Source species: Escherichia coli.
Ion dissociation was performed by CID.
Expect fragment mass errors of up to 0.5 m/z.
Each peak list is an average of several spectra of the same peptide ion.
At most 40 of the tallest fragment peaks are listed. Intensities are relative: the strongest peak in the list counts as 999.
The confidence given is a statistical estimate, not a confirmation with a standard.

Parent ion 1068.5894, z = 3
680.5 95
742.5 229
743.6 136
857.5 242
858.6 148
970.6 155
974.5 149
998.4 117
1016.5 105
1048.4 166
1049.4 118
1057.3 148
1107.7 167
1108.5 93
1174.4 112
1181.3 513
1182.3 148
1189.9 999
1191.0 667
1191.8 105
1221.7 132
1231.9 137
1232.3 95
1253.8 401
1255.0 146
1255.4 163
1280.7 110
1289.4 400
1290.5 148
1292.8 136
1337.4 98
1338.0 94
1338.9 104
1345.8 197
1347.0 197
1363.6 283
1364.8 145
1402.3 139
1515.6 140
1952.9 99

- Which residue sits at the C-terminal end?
  Residue: arginine (R).

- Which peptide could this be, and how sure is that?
  VLATEIAKPSVAAAQYNIAANHIDNVQIIR
Match probability: 0.99

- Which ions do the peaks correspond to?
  {"742.5": "y6", "857.5": "y7", "970.6": "y8", "1107.7": "y9", "1221.7": "y10", "1292.8": "y11", "1048.4": "y19^2", "1189.9": "y22^2", "1253.8": "y23^2", "1289.4": "y24^2", "974.5": "y27^3", "1174.4": "b23^2", "1231.9": "b24^2", "1402.3": "b27^2", "1515.6": "b29^2", "680.5": "b7-H2O", "1345.8": "y25^2 or y12-H2O", "743.6": "y6 iso1", "858.6": "y7 iso1", "1108.5": "y9 iso1"}